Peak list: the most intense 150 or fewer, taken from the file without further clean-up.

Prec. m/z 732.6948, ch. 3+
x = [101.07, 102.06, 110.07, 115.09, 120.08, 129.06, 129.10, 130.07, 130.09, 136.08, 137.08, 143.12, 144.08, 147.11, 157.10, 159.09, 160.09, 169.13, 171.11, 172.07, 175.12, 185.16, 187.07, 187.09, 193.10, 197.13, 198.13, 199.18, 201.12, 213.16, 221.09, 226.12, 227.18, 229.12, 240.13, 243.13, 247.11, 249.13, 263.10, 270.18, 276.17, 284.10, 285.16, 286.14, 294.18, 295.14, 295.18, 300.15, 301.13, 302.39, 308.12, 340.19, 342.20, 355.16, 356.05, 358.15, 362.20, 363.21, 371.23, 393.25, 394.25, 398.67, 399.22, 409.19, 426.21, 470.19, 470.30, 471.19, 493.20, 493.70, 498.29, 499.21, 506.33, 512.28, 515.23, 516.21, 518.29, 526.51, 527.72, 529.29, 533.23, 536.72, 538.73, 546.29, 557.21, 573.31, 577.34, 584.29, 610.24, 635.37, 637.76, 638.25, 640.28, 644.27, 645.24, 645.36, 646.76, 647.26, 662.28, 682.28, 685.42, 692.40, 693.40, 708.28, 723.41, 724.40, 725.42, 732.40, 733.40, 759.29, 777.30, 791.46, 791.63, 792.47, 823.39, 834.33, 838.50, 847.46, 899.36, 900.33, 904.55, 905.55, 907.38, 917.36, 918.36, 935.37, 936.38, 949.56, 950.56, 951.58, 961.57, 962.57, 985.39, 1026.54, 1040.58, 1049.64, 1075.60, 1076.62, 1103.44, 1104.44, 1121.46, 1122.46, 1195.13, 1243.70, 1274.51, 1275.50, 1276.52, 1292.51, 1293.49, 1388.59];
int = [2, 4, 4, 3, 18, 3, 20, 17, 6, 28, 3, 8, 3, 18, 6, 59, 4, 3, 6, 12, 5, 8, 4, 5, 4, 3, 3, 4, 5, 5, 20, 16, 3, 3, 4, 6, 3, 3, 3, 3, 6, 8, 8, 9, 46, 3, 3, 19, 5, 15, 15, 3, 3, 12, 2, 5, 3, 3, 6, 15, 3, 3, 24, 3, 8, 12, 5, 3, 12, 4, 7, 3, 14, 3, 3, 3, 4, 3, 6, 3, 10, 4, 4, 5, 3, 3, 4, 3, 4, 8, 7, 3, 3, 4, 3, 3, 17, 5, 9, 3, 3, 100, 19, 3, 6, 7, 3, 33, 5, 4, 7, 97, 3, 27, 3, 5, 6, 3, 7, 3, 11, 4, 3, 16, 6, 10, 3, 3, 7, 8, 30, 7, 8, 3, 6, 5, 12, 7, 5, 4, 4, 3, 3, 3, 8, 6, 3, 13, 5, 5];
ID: YGSPQEDGTWNGLVGELVFK - 0.99
Modified residues: none; Formula: C100H146N24O32; Theoretical neutral mass: 2195.0535 Da; Precursor mass error: +4.1 ppm; Precursor neutral mass: 2195.063 Da; Residues whose order the peaks leave open: Y1-G2, P4-Q5
Assigned peaks: 101.07 (imm Q), 102.06 (imm E), 120.08 (imm F), 129.10 (y1-18), 130.09 (y1-17), 136.08 (imm Y), 137.08 (imm Y+i), 143.12 (internal GL-28), 144.08 (internal NG-28), 147.11 (y1), 157.10 (internal VG), 159.09 (imm W), 160.09 (imm W+i), 171.11 (internal GL), 172.07 (internal NG), 185.16 (internal LV-28), 187.07 (internal GE), 193.10 (a2), 197.13 (y3^2), 198.13 (internal PQ-28), 213.16 (internal LV), 221.09 (b2), 226.12 (internal PQ), 243.13 (internal EL), 270.18 (internal GLV), 276.17 (y2-18), 285.16 (internal NGL), 286.14 (internal VGE), 294.18 (y2), 295.18 (y2+i), 300.15 (internal GEL), 301.13 (internal WN), 308.12 (b3), 342.20 (internal ELV), 355.16 (internal PQE), 358.15 (internal WNG), 393.25 (y3), 394.25 (y3+i), 399.22 (internal LVGE), 470.19 (internal PQED), 471.19 (internal PQED+i), 506.33 (y4), 515.23 (b5-18), 516.21 (b5-17), 533.23 (b5), 635.37 (y5), 644.27 (b6-18), 645.24 (b6-17), 662.28 (b6), 692.40 (y6), 693.40 (y6+i), 759.29 (b7-18), 777.30 (b7), 791.46 (y7), 792.47 (y7+i), 834.33 (b8), 904.55 (y8), 905.55 (y8+i), 907.38 (a9), 917.36 (b9-18), 918.36 (b9-18+i), 935.37 (b9), 936.38 (b9+i), 961.57 (y9), 962.57 (y9+i), 1075.60 (y10), 1076.62 (y10+i), 1103.44 (b10-18), 1104.44 (b10-18+i), 1121.46 (b10), 1122.46 (b10+i), 1274.51 (b12-18), 1275.50 (b12-18+i), 1276.52 (b12-18+2i), 1292.51 (b12)

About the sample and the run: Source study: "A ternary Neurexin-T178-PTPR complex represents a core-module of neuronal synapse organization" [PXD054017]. Species listed for the study: Mus musculus and Rattus norvegicus. Sample details: material: brain membrane fraction; treatment: none (input membranes); method: Q Exactive HF-X, HCD top25. Protease used: trypsin. The fragmentation method was HCD.